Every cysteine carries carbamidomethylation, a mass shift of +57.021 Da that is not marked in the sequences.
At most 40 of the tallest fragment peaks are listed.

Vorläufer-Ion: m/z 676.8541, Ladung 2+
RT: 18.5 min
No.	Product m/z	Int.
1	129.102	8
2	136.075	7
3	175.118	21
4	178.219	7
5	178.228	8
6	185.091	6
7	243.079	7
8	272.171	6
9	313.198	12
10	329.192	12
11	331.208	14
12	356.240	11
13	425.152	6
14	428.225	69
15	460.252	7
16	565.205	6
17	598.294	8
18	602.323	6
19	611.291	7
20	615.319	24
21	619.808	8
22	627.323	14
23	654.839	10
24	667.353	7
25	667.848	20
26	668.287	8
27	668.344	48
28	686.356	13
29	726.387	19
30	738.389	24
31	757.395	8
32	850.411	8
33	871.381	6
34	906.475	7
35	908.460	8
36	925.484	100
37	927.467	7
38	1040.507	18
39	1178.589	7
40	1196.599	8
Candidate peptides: {"VGRDPAAAPATGNR": "99%"}
Elemental formula: C55H93N21O19
Monoisotopic mass: 1351.6957 Da
Error: -1.5 ppm
From protein: 2-oxoglutarate dehydrogenase-like, mitochondrial (OGDHL, Q9ULD0)
Residues: 972-985
Protein's organism: Homo sapiens
Observed mass: 1351.694 Da
Termini: one end was not made by the enzyme
Residues the ladder does not order: P5-A6, P9-A10, T11-N13
Matched peaks:
129.102: a2
175.118: y1
313.198: b3
428.225: b4
598.294: y6-NH3
615.319: y6
627.323: y13++
667.353: b7
667.848: parent-H2O++
668.344: parent-NH3++
686.356: y7
738.389: b8
757.395: y8
906.475: b10
908.460: y10-NH3
925.484: y10
1040.507: y11
1178.589: b13
1196.599: y12

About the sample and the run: Sample from Homo sapiens. Peptides were produced with trypsin as the protease. Precursors were fragmented using HCD; instrument: Orbitrap Fusion Lumos.